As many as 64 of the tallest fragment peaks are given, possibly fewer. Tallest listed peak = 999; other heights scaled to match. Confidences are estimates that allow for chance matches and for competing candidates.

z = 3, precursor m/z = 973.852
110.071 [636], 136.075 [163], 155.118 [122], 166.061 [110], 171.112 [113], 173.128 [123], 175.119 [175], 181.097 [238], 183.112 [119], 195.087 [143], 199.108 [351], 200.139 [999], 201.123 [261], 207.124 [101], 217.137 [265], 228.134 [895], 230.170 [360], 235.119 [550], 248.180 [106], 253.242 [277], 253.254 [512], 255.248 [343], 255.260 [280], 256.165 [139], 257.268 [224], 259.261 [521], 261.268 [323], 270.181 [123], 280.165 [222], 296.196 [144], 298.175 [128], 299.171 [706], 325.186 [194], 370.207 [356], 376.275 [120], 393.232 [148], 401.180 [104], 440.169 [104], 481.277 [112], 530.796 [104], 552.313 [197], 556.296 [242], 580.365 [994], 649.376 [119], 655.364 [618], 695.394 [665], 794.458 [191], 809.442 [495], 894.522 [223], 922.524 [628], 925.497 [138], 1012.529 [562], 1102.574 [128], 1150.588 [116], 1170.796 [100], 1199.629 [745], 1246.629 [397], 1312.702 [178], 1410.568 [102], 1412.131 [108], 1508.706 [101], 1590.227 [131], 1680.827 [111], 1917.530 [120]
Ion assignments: 175.12 y1 | 1102.57 y12 | 1199.63 y13 | 1312.70 y14 | 393.23 b1 | 556.30 b2 | 655.36 b3 | 809.44 b5 | 922.52 b6 | 1150.59 b20-H2O++ | 894.52 a6 | 228.13 int(LGG) | 440.17 int(HGMN) | 110.07 Imm-H | 136.08 Imm-Y | 230.17 whole tag
Match: [+229.1629]-YYVPGIHGMNFVLPESLGGGGVASLR [high, 90%]
PTMs: a TMT 6/10/11-plex tag on the N-terminus
Chemical formula: C131[13C]4H208N33[15N]O36S
Explained intensity: 32%
Bonds covered: 9 of 25
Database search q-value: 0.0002
Organism: Mytilus galloprovincialis

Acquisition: Sampled organism(s): Mytilus galloprovincialis. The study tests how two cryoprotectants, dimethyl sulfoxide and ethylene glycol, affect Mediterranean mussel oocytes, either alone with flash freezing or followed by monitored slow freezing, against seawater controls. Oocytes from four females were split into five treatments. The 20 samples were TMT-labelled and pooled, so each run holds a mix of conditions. The protein sample was treated with trypsin for digestion. Instrument of acquisition: LTQ Orbitrap Elite.